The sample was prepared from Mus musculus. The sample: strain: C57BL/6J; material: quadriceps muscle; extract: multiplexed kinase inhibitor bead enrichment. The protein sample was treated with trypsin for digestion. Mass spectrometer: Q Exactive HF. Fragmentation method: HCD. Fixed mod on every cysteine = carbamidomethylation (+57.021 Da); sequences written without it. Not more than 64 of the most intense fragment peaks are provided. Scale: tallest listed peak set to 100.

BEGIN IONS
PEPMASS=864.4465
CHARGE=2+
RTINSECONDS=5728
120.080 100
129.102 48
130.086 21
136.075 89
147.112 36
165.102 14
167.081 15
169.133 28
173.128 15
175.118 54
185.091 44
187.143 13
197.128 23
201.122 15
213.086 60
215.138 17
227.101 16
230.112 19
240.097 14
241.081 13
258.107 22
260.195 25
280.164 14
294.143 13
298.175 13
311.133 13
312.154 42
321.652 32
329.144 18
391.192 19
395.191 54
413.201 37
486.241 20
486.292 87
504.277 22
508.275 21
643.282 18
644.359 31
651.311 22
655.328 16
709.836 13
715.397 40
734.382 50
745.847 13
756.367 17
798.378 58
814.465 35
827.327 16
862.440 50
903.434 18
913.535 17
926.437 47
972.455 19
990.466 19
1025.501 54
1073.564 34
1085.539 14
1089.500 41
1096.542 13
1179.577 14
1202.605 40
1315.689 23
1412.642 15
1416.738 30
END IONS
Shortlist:
  DPVTLECVVAGTPELK	99%
Mods: only the fixed ones
Molecular formula: C75H126N18O26S
Cleavages seen: 12 of 15
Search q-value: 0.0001
Protein: Titin (Ttn, A2ASS6)
Residues: 6044-6059
Precursor neutral mass: 1726.878 Da
Annotation:
129.102  y1-H2O
130.086  y1-NH3
147.112  y1
185.091  a2
213.086  b2
230.112  int AGT
260.195  y2
280.164  int PVT-H2O
294.143  b3-H2O
298.175  int PVT
312.154  b3
395.191  b4-H2O
413.201  b4
486.292  y4
508.275  b5-H2O
644.359  y6
655.328  b6
715.397  y7
814.465  y8
913.535  y9
1073.564  y10
1202.605  y11
1315.689  y12
1416.738  y13